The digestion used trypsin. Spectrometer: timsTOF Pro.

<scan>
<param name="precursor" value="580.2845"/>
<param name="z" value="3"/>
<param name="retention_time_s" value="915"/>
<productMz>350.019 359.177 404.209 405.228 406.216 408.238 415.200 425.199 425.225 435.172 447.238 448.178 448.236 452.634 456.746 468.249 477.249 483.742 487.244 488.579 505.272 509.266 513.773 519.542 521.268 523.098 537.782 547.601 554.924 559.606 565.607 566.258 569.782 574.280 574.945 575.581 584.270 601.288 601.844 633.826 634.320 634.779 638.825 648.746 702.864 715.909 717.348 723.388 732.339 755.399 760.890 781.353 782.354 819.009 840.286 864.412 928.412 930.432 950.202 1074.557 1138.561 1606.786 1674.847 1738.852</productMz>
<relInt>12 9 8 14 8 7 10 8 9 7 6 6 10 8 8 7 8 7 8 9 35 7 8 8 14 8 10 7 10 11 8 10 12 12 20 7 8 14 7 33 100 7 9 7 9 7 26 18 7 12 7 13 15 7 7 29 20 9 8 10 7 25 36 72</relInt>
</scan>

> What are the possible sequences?
- DNDKKPIFM(ox)ETTQR 99%

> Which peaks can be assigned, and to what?
505.27 -> y4 | 634.32 -> y5 | 781.35 -> y6 | 928.41 -> y7 | 1138.56 -> y9 | 569.78 -> y9(2+) | 633.83 -> y10(2+) | 755.40 -> y12(2+) | 601.29 -> b5 | 406.22 -> b7(2+) | 717.35 -> y6-64 | 1074.56 -> y9-64 | 537.78 -> y9-64(2+) | 723.39 -> y12-64(2+) | 1606.79 -> y13-17 | 584.27 -> b5-17 | 574.28 -> p-18(3+) | 1738.85 -> p